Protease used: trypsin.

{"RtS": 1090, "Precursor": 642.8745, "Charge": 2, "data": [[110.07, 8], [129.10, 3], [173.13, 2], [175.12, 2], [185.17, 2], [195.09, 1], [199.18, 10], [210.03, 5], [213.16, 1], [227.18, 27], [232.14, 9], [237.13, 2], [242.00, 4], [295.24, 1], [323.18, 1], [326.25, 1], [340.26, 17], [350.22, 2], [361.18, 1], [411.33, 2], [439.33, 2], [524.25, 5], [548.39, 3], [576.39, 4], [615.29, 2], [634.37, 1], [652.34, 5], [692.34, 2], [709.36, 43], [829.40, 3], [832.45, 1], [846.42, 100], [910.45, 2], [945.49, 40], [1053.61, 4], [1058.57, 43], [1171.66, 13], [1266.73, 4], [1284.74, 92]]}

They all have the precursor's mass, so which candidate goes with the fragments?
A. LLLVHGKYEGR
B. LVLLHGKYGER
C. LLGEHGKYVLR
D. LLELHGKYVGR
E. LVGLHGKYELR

Which one? A, LLLVHGKYEGR. Series b and y, matched ions: 15 for A, 11 for B, 4 for C, 6 for D and 3 for E.

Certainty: 99%
Fragment ions:
110.07  immonium H
175.12  y1
185.17  internal LV-CO
195.09  internal HG
199.18  a2
213.16  internal LV
227.18  b2
232.14  y2
237.13  internal VH
323.18  internal HGK
326.25  internal LLV
340.26  b3
350.22  internal LVH
361.18  y3
411.33  a4
439.33  b4
524.25  y4
548.39  a5
576.39  b5
652.34  y5
692.34  y6-NH3
709.36  y6
829.40  y7-NH3
846.42  y7
945.49  y8
1053.61  b9
1058.57  y9
1171.66  y10
1284.74  precursor